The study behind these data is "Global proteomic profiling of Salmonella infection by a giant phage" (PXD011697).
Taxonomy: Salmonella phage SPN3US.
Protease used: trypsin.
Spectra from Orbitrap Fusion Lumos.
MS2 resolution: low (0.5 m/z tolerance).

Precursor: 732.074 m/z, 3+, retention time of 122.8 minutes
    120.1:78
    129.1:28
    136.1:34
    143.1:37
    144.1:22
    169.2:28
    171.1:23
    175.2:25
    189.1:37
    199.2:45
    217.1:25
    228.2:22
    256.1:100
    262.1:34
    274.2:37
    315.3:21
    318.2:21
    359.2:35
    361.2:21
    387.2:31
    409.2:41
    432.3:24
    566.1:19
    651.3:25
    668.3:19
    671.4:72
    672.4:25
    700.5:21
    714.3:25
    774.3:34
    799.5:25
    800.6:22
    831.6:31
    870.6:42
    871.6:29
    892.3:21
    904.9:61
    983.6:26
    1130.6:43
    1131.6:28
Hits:
1) DTGIFNFVAVFIAKPLNATR, confident
Modifications: none
Calculated mass: 2193.1946 Da
Share of listed intensity explained: 61%
Backbone bonds with an ion: 12 of 19
Source protein: Uncharacterized protein (SPN3US_0031, G5DEC4)
Position in protein: 91-110
Taxon: Salmonella phage
Observed mass: 2193.200 Da
Stretches of unproven order: D1-T2, F5-N6, A9-V10, P15-T19
Identified fragments: 175.2 is y1; 671.4 is y6; 799.5 is y7; 870.6 is y8; 983.6 is y9; 1130.6 is y10; 566.1 is y10++; 651.3 is y12++; 700.5 is y13++; 774.3 is y14++; 904.9 is y16++; 217.1 is b2; 274.2 is b3; 387.2 is b4; 256.1 is b3-H2O; 189.1 is a2; 359.2 is a4; 120.1 is imm F; 672.4 is y6 13C; 871.6 is y8 13C; 1131.6 is y10 13C